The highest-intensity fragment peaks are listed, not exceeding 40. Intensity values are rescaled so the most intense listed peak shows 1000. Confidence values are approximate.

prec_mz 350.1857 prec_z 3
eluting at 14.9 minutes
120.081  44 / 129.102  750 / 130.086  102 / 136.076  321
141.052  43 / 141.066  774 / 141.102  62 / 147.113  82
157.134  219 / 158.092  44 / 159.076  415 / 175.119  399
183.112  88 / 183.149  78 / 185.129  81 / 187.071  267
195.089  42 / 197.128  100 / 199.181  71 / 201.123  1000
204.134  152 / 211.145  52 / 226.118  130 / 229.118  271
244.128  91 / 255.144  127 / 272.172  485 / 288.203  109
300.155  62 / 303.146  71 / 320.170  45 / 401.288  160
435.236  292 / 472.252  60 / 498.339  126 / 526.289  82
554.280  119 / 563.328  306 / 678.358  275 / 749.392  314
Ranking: {"ADLADKYPR": 0.99}
Chemical formula: C46H73N13O15; Precursor error: +0.3 ppm; Intensity explained: 40%; Cleavages seen: 7 of 8; Source protein: Hematopoietic prostaglandin D synthase (HPGDS, O73888); Species: Gallus gallus; Order taken from the database: A1-D2
Fragment annotation: 136.076 [imm(Y)] | 158.092 [y1-NH3] | 159.076 [a2] | 175.119 [y1] | 187.071 [b2] | 255.144 [y2-NH3] | 272.172 [y2] | 300.155 [b3] | 435.236 [y3] | 563.328 [y4] | 678.358 [y5] | 749.392 [y6]

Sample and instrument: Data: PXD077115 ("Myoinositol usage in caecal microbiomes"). Material from Gallus gallus was analysed. The sample: material: enrichment culture cell pellet from caecal digesta; treatment: 13C-labelled myo-inositol, 1 mM; dose: 1 mM; time: 8 hour incubation; medium: anaerobic minimal medium, 39 °C. Enzyme used for proteolysis: trypsin. Acquisition: HCD on Q Exactive HF.